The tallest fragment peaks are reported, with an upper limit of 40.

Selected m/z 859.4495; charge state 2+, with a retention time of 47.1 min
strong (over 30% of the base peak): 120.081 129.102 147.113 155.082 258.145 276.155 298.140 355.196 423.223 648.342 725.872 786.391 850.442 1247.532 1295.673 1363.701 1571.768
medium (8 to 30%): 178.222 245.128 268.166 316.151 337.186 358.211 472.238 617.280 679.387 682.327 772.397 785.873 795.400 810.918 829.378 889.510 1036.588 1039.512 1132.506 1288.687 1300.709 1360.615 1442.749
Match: PGLSPARPLFGSDFEK, high, 99%
PTMs: none
Molecular formula: C79H120N20O23
Monoisotopic mass: 1716.8835 Da
Error: +0.5 ppm
Share of listed intensity explained: 73%
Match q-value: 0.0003
Neutral mass: 1716.884 Da
Order taken from the database: P5-R7, P8-L9, G11-D13
Peak annotations:
  120.081 immonium F
  129.102 y1-H2O
  147.113 y1
  155.082 b2
  258.145 y2-H2O
  268.166 b3
  276.155 y2
  337.186 b4-H2O
  355.196 b4
  358.211 int. PLF
  423.223 y3
  648.342 b13++
  679.387 b7
  725.872 y13++
  786.391 b15++
  810.918 y15++
  829.378 y7
  850.442 precursor-H2O++
  889.510 b9
  1036.588 b10
  1039.512 y9
  1295.673 b13
  1363.701 y12
  1442.749 b14
  1571.768 b15

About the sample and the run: Instrument used: Orbitrap Fusion ETD. Fragmentation used: HCD. Source: synthetic peptides.